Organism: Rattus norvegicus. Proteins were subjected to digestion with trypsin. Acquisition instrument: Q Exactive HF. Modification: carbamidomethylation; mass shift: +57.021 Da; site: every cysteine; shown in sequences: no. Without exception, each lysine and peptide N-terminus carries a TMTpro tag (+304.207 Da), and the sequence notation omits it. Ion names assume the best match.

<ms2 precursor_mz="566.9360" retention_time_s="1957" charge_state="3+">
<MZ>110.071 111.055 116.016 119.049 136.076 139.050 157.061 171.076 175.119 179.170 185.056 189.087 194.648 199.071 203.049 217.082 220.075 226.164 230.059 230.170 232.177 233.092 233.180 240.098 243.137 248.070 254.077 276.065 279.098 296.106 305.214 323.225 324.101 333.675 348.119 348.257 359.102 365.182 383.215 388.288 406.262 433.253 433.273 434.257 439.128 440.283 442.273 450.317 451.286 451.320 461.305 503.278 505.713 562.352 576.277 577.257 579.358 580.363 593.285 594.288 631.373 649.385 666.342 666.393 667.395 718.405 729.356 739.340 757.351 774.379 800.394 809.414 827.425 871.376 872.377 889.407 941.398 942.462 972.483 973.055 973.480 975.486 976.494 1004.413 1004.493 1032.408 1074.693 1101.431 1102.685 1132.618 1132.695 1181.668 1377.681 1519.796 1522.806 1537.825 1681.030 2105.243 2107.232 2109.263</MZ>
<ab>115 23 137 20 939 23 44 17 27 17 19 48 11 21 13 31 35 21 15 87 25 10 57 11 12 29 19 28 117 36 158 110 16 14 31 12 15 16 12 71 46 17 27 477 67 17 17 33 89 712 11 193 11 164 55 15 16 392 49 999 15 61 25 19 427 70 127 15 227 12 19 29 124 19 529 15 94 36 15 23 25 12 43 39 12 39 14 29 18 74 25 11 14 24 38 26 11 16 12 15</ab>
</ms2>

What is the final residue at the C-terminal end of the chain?
K (lysine).

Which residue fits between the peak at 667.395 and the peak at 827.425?
They sit 160.030 apart, and that matches cysteine (C) with carbamidomethylation (residue mass 160.031).

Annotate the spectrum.
451.32 y1
226.16 y1^2+
580.36 y2
667.40 y3
827.43 y4
434.26 b1
594.29 b2
757.35 b3
872.38 b4
1032.41 b5
562.35 y2-18
649.39 y3-18
809.41 y4-18
576.28 b2-18
739.34 b3-18
1101.43 b6-18
406.26 a1
729.36 a3
1004.41 a5
189.09 internal SE-28
199.07 internal SE-18
217.08 internal SE
220.08 internal CS-28
230.06 internal CS-18
248.07 internal CS
276.07 internal DC
279.10 internal YD
296.11 internal CY-28
324.10 internal CY
439.13 internal CYD
136.08 Imm-Y
305.21 cleaved tag

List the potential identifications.
- ECYDCSEK	firm

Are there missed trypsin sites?
Missed cleavages: none.

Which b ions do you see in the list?
b1, b2, b3, b4 and b5.

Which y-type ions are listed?
y1, y2, y3 and y4.

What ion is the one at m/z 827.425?
m/z 827.425: y4, the last 4 residues (CSEK), charge 1+.